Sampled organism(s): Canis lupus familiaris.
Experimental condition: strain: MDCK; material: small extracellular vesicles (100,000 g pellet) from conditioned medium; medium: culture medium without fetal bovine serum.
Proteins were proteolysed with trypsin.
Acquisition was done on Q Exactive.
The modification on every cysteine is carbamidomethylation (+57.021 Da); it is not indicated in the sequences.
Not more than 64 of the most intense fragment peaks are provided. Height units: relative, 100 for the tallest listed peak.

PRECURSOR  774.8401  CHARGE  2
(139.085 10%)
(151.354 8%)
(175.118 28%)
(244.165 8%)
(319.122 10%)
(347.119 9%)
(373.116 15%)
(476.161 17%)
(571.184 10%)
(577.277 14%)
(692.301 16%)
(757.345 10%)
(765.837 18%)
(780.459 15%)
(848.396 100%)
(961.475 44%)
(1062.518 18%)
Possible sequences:
1) CPDNTLGVDCIER, 99%
PTMs: only the fixed ones
Formula: C61H101N19O24S2
Explained intensity: 75%
Bonds covered: 7 of 12
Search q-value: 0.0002
Precursor neutral mass: 1547.666 Da
Ions assigned: 175.118 is y1 | 373.116 is b3 | 571.184 is b5-NH3 | 577.277 is y4 | 692.301 is y5 | 765.837 is parent-H2O^2 | 848.396 is y7 | 961.475 is y8 | 1062.518 is y9